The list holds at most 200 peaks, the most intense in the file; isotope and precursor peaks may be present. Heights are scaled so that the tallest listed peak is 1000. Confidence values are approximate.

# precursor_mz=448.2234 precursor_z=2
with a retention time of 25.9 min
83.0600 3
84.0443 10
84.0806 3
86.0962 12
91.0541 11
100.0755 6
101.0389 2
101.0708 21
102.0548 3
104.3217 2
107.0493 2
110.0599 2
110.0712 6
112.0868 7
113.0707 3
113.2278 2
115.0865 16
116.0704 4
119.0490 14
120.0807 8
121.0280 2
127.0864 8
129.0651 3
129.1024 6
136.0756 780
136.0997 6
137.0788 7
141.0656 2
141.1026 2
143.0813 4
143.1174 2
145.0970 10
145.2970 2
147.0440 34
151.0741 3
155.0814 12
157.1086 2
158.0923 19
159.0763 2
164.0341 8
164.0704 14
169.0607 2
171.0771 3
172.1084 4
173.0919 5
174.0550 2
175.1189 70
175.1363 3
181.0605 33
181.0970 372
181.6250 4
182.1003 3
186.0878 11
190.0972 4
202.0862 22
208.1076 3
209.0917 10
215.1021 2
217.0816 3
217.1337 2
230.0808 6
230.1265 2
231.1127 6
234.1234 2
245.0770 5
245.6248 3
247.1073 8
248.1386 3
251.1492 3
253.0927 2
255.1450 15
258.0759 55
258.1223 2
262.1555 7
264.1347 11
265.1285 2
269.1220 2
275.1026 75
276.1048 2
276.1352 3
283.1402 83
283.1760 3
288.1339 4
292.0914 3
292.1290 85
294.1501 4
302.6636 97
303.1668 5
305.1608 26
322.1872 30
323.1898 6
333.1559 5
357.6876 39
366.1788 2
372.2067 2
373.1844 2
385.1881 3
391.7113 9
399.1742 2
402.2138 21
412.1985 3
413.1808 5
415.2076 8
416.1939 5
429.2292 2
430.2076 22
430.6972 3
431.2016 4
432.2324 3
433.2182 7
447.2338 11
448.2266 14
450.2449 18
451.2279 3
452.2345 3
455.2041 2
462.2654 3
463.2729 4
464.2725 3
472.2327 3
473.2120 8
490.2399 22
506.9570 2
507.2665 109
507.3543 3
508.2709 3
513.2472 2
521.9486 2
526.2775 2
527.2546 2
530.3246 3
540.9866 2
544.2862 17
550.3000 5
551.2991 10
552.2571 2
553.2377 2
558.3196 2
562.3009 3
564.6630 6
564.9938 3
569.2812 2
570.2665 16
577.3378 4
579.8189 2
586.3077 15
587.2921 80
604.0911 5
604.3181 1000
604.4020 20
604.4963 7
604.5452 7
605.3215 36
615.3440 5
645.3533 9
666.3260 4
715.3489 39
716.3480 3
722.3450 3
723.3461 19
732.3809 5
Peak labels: 84.0443 [Q-NH3 immonium] | 101.0708 [Q immonium] | 112.0868 [R-NH3 immonium] | 120.0807 [F immonium] | 127.0864 [int PG-CO] | 136.0756 [Y immonium] | 137.0788 [Y immonium M+1] | 155.0814 [int PG] | 157.1086 [y1-H2O] | 158.0923 [y1-NH3] | 175.1189 [y1] | 186.0878 [int GQ] | 245.6248 [y4-NH3²⁺] | 248.1386 [int QF-CO] | 264.1347 [a2] | 275.1026 [b2-NH3] | 276.1048 [b2-NH3 M+1] | 276.1352 [int QF] | 283.1402 [int QPG] | 292.1290 [b2] | 294.1501 [y5-NH3²⁺] | 302.6636 [y5²⁺] | 303.1668 [y5²⁺ M+1] | 305.1608 [y2-NH3] | 322.1872 [y2] | 323.1898 [y2 M+1] | 333.1559 [int GQF] | 430.2076 [int PGQF] | 432.2324 [y3-H2O] | 433.2182 [y3-NH3] | 448.2266 [precursor²⁺] | 450.2449 [y3] | 490.2399 [y4-NH3] | 507.2665 [y4] | 508.2709 [y4 M+1] | 587.2921 [y5-NH3] | 604.3181 [y5] | 715.3489 [y6-NH3] | 716.3480 [y6-NH3 M+1] | 732.3809 [y6]
Leading candidate: YQPGQFR [high]
Share of listed intensity explained: 70%; Bonds covered: 6 of 6; Measured neutral mass: 894.432 Da; Order taken from the database: none

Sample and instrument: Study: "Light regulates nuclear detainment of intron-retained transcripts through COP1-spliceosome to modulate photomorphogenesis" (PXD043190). The material is from Arabidopsis thaliana. Experimental condition: genotype: DCS3 overexpression (HA tag); treatment: immunoprecipitation bait DCS3 (HA tag). Proteolytic enzyme: trypsin. Fragmentation by HCD; spectra measured on Orbitrap Fusion.